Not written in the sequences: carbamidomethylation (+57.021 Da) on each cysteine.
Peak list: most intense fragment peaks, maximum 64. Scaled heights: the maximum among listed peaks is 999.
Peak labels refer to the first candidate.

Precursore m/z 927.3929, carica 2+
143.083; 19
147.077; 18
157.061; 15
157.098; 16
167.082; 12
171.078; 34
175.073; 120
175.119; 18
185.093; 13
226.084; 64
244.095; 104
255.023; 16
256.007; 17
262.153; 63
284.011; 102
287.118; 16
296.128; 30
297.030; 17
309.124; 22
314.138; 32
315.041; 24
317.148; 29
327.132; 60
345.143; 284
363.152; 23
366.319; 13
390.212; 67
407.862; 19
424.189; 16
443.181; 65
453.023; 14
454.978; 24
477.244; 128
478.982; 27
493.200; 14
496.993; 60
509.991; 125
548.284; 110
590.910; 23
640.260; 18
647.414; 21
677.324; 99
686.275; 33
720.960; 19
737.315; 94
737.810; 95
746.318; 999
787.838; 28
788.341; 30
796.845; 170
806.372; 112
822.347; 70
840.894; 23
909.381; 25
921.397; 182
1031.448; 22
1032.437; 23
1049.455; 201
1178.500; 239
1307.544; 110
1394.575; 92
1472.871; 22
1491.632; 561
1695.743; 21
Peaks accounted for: 175.119: y1 +R, 262.153: y2 +S, 390.212: y3 +Q, 477.244: y4 +S, 548.284: y5 +A, 677.324: y6 +E, 806.372: y7 +E, 921.397: y8 +D, 1049.455: y9 +Q, 1178.500: y10 +E, 1307.544: y11 +E, 1394.575: y12 +S, 1491.632: y13 +P, 746.318: y13^2, 796.845: y14^2 +T, 175.073: b2 +SS, 363.152: b4 +ST, 1031.448: y9-H2O, 1032.437: y9-NH3, 737.315: y13-H2O^2, 737.810: y13-NH3^2, 787.838: y14-H2O^2, 157.061: b2-H2O, 244.095: b3-H2O, 345.143: b4-H2O, 147.077: a2, 157.098: internal-PS-CO, 167.082: internal-PS-H2O, 185.093: internal-PS, 296.128: internal-PSE-H2O, 314.138: internal-PSE, 443.181: internal-PSEE, 788.341: y14-H2O^2+i
Peptide candidates:
#1 SSSTPSEEQDEEASQSR - very strong, 99%
Chemical formula: C70H112N22O37
Theoretical neutral mass: 1852.7559 Da
Precursor error: +8.3 ppm
Intensity explained: 81%
Cleavages seen: 15 of 16
Organism: Homo sapiens
Order taken from the database: none

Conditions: organism=Homo sapiens. Peptide fragmentation: HCD.